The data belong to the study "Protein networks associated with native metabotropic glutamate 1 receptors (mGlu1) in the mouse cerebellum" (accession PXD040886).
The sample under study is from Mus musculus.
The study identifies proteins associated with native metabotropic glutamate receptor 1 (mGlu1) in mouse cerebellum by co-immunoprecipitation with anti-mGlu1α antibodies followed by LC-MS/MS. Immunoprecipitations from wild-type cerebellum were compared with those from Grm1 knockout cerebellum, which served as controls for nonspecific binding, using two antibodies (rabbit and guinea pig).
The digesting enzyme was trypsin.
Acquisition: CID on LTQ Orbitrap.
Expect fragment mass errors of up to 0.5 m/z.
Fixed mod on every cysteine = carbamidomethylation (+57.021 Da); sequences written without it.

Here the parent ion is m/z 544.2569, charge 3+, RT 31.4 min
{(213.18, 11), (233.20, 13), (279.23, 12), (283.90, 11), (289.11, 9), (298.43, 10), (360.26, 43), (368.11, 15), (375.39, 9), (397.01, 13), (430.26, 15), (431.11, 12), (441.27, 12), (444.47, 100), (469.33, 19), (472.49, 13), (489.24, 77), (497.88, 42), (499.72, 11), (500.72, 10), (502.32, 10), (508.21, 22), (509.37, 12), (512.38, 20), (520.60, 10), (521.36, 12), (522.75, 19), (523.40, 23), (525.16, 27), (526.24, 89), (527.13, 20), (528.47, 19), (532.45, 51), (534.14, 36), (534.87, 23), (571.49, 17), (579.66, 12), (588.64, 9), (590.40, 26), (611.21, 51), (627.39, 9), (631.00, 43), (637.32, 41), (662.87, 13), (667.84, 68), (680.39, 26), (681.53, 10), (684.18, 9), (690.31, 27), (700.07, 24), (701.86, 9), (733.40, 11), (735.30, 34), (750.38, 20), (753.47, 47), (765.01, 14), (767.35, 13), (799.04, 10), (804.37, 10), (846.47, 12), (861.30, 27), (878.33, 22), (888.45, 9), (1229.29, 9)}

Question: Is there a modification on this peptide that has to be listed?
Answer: No, none.

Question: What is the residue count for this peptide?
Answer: The peptide has 13 residues.

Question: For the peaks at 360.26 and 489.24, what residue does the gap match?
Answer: Delta = 128.98; match: glutamate (E) (residue mass 129.04).

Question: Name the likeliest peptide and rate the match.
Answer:
#1 YDIMNLQYTEANR, probability 0.99

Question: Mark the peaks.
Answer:
| m/z | ion |
|---|---|
| 279.23 | b2 |
| 289.11 | y2 |
| 360.26 | y3 |
| 441.27 | y7++ |
| 489.24 | y4 |
| 497.88 | y8++ |
| 512.38 | b8-H2O++ |
| 521.36 | b8++ |
| 523.40 | b4 |
| 590.40 | y5 |
| 627.39 | b10-H2O++ |
| 637.32 | b5 |
| 662.87 | b11-H2O++ |
| 750.38 | b6 |
| 753.47 | y6 |
| 878.33 | b7 |

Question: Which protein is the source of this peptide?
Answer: Metabotropic glutamate receptor 1 (Grm1, P97772), residues 479 to 491.

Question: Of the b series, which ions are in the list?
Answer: b2, b4, b5, b6, b7 and b8.

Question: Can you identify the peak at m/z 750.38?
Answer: m/z 750.38, ion b6, the first 6 residues (YDIMNL), charge 1+.